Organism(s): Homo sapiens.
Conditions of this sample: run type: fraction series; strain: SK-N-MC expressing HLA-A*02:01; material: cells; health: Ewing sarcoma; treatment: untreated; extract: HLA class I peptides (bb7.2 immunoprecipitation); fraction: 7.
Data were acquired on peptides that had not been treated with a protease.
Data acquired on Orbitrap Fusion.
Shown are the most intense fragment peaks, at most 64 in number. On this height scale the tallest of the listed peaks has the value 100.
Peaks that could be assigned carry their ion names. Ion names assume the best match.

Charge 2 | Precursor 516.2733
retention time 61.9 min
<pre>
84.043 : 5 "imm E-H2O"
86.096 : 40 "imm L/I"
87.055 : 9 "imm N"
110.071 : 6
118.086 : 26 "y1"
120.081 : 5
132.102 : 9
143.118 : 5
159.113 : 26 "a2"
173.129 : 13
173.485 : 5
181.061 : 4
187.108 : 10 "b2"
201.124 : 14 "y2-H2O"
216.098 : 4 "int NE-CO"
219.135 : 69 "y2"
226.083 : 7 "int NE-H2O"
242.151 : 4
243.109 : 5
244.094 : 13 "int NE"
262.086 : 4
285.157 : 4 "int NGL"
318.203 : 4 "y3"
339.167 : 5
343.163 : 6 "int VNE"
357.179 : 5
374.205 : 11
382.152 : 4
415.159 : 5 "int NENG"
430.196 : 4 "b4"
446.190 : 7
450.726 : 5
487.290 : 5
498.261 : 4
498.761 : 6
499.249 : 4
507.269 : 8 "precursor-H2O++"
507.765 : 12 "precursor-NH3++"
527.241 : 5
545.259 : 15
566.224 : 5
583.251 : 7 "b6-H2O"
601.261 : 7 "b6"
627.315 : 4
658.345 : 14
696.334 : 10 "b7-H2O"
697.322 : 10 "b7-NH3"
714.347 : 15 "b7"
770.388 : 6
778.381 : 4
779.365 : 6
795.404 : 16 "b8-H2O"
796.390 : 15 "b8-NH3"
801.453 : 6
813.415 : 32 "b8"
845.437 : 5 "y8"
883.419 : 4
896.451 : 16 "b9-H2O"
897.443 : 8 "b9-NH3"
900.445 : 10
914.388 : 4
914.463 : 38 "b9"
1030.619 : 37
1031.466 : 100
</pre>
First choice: SVNENGLVTV
Conf.: 99%
Competing matches: none in contention
Chemical formula: C43H74N12O17 | Monoisotopic mass: 1030.5295 Da | Precursor mass error: +2.5 ppm | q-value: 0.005 | Source protein: RNA-binding protein FXR1 (FXR1, P51114) | Species: Homo sapiens | Precursor neutral mass: 1030.532 Da | Residues the ladder does not order: S1-V2, N3-E4, N5-G6